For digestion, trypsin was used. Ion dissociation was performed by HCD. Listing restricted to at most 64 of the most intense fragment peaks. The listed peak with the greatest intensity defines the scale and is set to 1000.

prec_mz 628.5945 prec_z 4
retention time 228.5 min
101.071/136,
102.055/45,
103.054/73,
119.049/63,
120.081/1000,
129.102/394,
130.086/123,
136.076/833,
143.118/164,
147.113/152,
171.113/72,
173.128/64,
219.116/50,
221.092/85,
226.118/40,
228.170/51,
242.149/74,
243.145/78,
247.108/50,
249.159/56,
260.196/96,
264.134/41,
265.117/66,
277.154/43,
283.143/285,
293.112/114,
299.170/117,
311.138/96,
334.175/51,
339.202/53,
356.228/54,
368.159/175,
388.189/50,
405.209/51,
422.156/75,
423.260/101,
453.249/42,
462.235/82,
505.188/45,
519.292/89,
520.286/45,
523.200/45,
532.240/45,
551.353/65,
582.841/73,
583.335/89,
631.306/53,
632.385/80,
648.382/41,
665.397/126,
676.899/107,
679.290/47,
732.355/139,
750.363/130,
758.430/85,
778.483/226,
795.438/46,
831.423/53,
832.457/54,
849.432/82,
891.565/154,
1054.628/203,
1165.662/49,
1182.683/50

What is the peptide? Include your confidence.
VKYEETVFYGLQYILNKYLK, probability 0.99

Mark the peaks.
Imm-Q (101.071); Imm-E (102.055); Imm-F (120.081); y1-18 (129.102); y1-17 (130.086); Imm-Y (136.076); GL-28 internal (143.118); y1 (147.113); GL internal (171.113); YG internal (221.092); b2 (228.170); LQ internal (242.149); NK internal (243.145); YI-28 internal (249.159); y2 (260.196); YE-28 internal (265.117); YI internal (277.154); FY-28 internal (283.143); YE internal (293.112); GLQ internal (299.170); FY internal (311.138); YGL internal (334.175); LNK internal (356.228); FYG internal (368.159); YEE internal (422.156); y3 (423.260); YGLQ internal (462.235); LNKY internal (519.292); YEET internal (523.200); y4 (551.353); y9-17(2+) (583.335); b5-18 (631.306); y10(2+) (648.382); y5 (665.397); y11(2+) (676.899); b6-18 (732.355); b6 (750.363); y12(2+) (758.430); y6 (778.483); b7-18 (831.423); b7 (849.432); y7 (891.565); y8 (1054.628); y9-17 (1165.662); y9 (1182.683)

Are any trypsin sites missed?
Missed sites: 2, after K2 and K17.

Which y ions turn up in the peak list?
y1, y2, y3, y4, y5, y6, y7, y8, y9, y10, y11 and y12.

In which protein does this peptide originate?
Nicotinamide phosphoribosyltransferase (NAMPT, P43490), residues 52 to 71.

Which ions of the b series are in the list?
b2, b6 and b7.